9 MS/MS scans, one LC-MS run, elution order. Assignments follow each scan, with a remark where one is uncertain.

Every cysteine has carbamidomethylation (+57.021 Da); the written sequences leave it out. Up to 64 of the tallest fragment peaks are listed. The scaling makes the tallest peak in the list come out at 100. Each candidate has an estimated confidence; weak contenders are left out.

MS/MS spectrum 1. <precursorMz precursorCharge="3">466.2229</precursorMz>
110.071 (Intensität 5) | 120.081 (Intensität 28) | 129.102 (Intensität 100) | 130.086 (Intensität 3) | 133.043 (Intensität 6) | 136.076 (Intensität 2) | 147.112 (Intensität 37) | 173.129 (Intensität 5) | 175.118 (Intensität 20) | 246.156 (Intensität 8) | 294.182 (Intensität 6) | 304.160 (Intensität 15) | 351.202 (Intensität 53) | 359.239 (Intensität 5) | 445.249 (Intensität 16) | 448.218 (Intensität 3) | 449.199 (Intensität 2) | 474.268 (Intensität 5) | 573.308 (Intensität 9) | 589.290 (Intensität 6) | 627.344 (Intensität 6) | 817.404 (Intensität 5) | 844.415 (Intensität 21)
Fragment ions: 133.04 = a1; 136.08 = Y immonium; 175.12 = y1; 246.16 = y2; 359.24 = y3; 474.27 = y4; 589.29 = y5; 844.42 = y8
Match: CTYKPSADDLAR
Conf.: 99%
Lower-ranked matches: nothing close
Calculated mass: 1395.6453 Da
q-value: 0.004
Neutral mass: 1395.647 Da

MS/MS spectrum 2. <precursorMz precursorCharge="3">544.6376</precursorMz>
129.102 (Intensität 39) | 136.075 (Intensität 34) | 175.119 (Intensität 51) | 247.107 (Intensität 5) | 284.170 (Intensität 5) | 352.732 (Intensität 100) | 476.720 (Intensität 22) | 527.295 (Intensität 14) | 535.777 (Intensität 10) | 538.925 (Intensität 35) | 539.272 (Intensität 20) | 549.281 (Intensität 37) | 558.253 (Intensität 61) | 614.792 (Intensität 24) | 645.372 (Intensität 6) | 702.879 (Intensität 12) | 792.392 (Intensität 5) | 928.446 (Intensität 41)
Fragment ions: 175.12 = y1; 352.73 = y5++; 527.30 = b5; 645.37 = y11++; 702.88 = y12++; 928.45 = b9
Match: ARDLAGQTDLLFRR
Conf.: 90%
Lower-ranked matches: nothing close
Calculated mass: 1630.8903 Da
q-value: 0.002
Neutral mass: 1630.891 Da

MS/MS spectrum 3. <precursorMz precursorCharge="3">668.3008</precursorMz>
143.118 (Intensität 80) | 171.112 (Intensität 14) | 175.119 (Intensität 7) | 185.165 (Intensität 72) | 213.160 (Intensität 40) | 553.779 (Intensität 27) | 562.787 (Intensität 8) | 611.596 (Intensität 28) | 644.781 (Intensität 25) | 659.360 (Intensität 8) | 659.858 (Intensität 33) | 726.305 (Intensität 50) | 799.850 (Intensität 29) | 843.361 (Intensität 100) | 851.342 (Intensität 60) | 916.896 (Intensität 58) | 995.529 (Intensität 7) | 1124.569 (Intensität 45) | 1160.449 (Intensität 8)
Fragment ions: 143.12 = a2; 171.11 = b2; 175.12 = y1; 611.60 = y15+++; 644.78 = y11++; 726.31 = y12++; 799.85 = y13++; 843.36 = y14++; 851.34 = y7; 916.90 = y15++; 1160.45 = y10
Match: GLFSFYKDGHGECCGIR
Conf.: 99%
Lower-ranked matches: nothing close
Calculated mass: 2001.8826 Da
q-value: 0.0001
Neutral mass: 2001.881 Da

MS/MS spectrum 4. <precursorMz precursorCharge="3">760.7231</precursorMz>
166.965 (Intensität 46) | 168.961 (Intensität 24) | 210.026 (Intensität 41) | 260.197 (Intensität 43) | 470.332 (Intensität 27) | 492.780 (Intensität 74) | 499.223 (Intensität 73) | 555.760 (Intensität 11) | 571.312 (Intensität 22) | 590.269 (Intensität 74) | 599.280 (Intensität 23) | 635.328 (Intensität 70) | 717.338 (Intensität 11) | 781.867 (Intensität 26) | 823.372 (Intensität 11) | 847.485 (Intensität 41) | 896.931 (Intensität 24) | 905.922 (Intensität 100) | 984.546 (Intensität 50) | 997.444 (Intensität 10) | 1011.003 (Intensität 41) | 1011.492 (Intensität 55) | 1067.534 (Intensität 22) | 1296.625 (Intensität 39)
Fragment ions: 260.20 = y2; 470.33 = y4; 492.78 = y8++; 499.22 = b8++; 555.76 = b9++; 590.27 = b10-H2O++; 599.28 = b10++; 717.34 = b12++; 781.87 = b13++; 823.37 = b14-H2O++; 847.49 = y7; 896.93 = b15-H2O++; 905.92 = b15++; 984.55 = y8; 997.44 = b8; 1011.00 = b17++; 1067.53 = b18++; 1296.63 = b11
Match: HRQTDETELSVHETFPLLK
Conf.: 50%
Lower-ranked matches: HRQTDETELSVHETFPLIK, probability 50%
Mass alone cannot separate the I and L versions.
Neutral mass: 2279.147 Da

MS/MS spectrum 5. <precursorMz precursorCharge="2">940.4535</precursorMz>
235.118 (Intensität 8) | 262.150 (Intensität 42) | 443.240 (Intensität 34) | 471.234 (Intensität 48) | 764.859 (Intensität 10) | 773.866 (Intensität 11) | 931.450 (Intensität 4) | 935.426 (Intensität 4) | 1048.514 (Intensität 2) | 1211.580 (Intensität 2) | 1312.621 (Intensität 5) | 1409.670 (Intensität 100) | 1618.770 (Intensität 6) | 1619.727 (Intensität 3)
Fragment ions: 235.12 = int(HP); 262.15 = y2; 443.24 = a4; 471.23 = b4; 764.86 = y13-H2O++; 773.87 = y13++; 931.45 = prec-H2O++; 935.43 = y8; 1048.51 = y9; 1211.58 = y10; 1312.62 = y11; 1409.67 = y12; 1618.77 = b14
Match: YGIHPTYIQEMLGDSR
Conf.: 90%
Lower-ranked matches: nothing close
Calculated mass: 1878.8934 Da
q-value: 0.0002
Neutral mass: 1878.892 Da

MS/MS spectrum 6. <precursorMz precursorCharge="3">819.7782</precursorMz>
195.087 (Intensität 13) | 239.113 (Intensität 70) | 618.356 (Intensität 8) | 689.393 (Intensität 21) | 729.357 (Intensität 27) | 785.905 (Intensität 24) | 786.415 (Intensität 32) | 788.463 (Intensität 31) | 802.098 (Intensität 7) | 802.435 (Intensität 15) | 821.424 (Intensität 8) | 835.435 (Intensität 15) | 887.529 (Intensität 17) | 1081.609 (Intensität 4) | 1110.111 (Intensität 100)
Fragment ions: 195.09 = int(HG); 239.11 = b2; 618.36 = y6; 689.39 = y7; 729.36 = b14++; 785.91 = b15++; 788.46 = y8; 835.44 = b16++; 887.53 = y9; 1081.61 = y21++; 1110.11 = y22++
Match: THGSALFTRGETQALVVATLGTAR
Conf.: 90%
Lower-ranked matches: nothing close
Calculated mass: 2456.3136 Da
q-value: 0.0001
Neutral mass: 2456.313 Da

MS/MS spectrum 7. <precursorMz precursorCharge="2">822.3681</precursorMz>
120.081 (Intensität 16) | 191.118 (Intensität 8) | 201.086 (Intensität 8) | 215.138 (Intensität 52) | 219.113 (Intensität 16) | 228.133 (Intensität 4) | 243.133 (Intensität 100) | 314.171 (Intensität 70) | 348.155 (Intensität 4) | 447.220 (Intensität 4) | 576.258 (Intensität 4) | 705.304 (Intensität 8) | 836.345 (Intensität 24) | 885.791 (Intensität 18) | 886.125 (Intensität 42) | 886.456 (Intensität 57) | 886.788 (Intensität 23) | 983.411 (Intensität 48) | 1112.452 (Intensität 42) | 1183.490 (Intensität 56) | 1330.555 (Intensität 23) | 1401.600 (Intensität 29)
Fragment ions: 120.08 = F immonium; 191.12 = int(AF-CO); 201.09 = int(EA); 215.14 = a2; 219.11 = int(AF); 243.13 = b2; 314.17 = b3; 348.16 = int(EAF); 447.22 = y4; 576.26 = y5; 705.30 = y6; 836.35 = y7; 983.41 = y8; 1112.45 = y9; 1183.49 = y10; 1330.56 = y11; 1401.60 = y12
Match: LEAFAEFMEENGEK
Conf.: 99%
Lower-ranked matches: nothing close
Calculated mass: 1642.7185 Da
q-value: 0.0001
Neutral mass: 1642.722 Da

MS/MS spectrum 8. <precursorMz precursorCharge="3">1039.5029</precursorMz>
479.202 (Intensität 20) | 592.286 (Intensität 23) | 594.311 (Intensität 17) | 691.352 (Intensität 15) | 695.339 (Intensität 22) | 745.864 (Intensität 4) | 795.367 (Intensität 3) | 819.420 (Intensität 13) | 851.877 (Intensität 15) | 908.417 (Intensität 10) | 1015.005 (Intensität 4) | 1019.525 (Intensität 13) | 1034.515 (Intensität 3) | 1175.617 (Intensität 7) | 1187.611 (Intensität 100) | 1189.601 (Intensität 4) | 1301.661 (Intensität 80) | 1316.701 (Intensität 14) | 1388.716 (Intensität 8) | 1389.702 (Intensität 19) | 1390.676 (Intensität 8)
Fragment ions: 479.20 = y4; 592.29 = y5; 594.31 = y11++; 691.35 = y6; 819.42 = y7; 851.88 = b16++; 908.42 = b17++; 1019.53 = y9; 1187.61 = y11; 1301.66 = y12
Match: SPNPEKTEEGGSFLDNINPASLQVLSGCR
Conf.: 90%
Lower-ranked matches: nothing close
Calculated mass: 3115.4880 Da
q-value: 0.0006
Neutral mass: 3115.487 Da

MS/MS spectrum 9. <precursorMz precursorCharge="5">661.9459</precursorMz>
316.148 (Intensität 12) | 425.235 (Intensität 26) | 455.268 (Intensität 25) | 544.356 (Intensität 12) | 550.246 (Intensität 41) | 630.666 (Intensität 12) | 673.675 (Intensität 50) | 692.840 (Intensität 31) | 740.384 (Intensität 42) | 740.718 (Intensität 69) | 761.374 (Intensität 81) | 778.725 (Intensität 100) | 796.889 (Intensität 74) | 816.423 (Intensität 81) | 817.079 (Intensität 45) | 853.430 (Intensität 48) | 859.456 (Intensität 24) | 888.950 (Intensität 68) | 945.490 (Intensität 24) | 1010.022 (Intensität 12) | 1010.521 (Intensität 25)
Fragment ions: 316.15 = int(SDL); 425.24 = int(PVID); 455.27 = y7++; 544.36 = y4; 550.25 = b5; 630.67 = y17+++; 673.68 = y18+++; 692.84 = y12++; 740.38 = y20+++; 740.72 = y20+++ M+1; 761.37 = y13++; 778.73 = y21+++; 796.89 = y14++; 816.42 = y22+++; 853.43 = y15++; 859.46 = b8; 888.95 = y16++; 945.49 = y17++; 1010.02 = y18++; 1010.52 = y18++ M+1
Match: FSSDLLPVIDSLELALAHSSADDEHVKQIR
Conf.: 90%
Lower-ranked matches: nothing close
Calculated mass: 3304.6939 Da
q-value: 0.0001
Neutral mass: 3304.693 Da

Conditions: The sample comes from Pseudomonas putida KT2440. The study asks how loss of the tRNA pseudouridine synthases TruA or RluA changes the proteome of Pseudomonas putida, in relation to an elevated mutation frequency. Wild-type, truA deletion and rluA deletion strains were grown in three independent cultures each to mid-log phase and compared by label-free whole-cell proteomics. Conditions of this sample: strain: PaW85 (KT2440 isogenic); material: whole cells; genotype: truA deletion; medium: M9 glucose + casamino acids; time: mid-log phase. Digestion protease: trypsin. Acquisition was done on LTQ Orbitrap XL.